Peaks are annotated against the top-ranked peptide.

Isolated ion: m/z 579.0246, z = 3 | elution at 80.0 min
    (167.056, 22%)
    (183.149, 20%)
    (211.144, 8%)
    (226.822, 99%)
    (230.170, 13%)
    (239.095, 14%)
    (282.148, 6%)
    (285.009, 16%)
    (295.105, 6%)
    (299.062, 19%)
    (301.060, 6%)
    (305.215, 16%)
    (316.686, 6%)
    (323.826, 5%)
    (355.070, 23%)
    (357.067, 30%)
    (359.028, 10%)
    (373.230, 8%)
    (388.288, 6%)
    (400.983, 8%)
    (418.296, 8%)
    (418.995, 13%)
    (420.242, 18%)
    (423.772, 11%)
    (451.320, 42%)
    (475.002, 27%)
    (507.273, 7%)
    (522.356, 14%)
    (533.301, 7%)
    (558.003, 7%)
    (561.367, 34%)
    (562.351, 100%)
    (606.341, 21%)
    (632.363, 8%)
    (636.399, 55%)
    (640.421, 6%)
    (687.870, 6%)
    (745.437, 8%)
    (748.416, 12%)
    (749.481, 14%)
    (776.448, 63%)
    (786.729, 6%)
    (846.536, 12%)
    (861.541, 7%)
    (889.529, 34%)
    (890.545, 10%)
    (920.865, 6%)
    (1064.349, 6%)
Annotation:
  451.320 y1 +K[+304.2071]
  522.356 y2 +A
  636.399 y4 +GG
  749.481 y5 +L
  846.536 y6 +P
  423.772 y6^2
  420.242 b1 +[+304.2071]-N[+0.9840]
  507.273 b2 +S
  606.341 b3 +V
  776.448 b5 +LG
  889.529 b6 +L
  561.367 y3-H2O
  562.351 y3-NH3
  861.541 a6
  183.149 LP-CO internal
  211.144 LP internal
  305.215 tag ion
Candidate sequences: {"[+304.2071]-N[+0.9840]SVLGLPLGGAK[+304.2071]": "confident"}
Molecular formula: C66[13C]14H137N15[15N]4O22 | Theoretical neutral mass: 1734.0537 Da | Explained intensity: 53% | Bonds covered: 9 of 11 | Source protein: Glutamate dehydrogenase (Bd0717, Q6MPX2) | Protein positions: 101-112 | Organism: Bdellovibrio bacteriovorus | Observed mass: 1734.052 Da | Order not fixed by the main ion series: L4-G5

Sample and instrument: The proteins had been digested by trypsin. The spectra were recorded on Orbitrap Fusion Lumos.